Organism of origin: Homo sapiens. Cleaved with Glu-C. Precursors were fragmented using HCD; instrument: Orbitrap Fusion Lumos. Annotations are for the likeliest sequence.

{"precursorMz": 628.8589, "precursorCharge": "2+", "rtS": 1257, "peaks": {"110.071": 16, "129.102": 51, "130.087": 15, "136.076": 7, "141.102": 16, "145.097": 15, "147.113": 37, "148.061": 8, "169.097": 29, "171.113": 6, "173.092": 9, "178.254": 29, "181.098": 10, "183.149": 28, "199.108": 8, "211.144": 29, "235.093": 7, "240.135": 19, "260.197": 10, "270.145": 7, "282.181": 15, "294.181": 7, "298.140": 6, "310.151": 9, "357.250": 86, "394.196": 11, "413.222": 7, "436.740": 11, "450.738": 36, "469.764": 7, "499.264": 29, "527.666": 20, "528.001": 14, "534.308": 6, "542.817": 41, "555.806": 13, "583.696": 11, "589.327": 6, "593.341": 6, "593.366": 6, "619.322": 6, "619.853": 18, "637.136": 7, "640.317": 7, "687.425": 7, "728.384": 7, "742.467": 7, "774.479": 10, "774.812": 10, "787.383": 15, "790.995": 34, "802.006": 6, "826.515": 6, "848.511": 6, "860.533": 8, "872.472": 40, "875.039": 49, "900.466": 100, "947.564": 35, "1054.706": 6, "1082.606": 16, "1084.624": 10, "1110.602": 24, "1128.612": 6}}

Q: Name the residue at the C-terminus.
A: K, lysine.

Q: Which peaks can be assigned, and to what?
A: {"Imm-H": 110.071, "y1-H2O": 129.102, "y1-NH3": 130.087, "a2": 145.097, "y1": 147.113, "b2": 173.092, "internal IP-CO": 183.149, "internal IP": 211.144, "y2": 260.197, "b3": 310.151, "y3": 357.250, "b7^2+": 394.196, "b8^2+": 450.738, "b9^2+": 499.264, "y9-NH3^2+": 534.308, "y9^2+": 542.817, "b10^2+": 555.806, "y10^2+": 593.341, "precursor-H2O^2+": 619.853, "b6": 640.317, "b7": 787.383, "y7": 860.533, "a8": 872.472, "b8": 900.466, "y8": 947.564, "a10": 1082.606, "y9": 1084.624, "b10": 1110.602}

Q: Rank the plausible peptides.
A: ATHSSRFIPLK
P(correct): 99%

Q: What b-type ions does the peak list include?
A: b2, b3, b6, b7, b8, b9 and b10.

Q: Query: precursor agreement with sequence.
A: Taking 628.8591 as the calculated m/z, the error equals -0.4 ppm.

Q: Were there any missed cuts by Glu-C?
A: No site was missed.

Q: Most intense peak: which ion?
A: m/z 900.466 = b8; the first 8 residues (ATHSSRFI), charge 1+.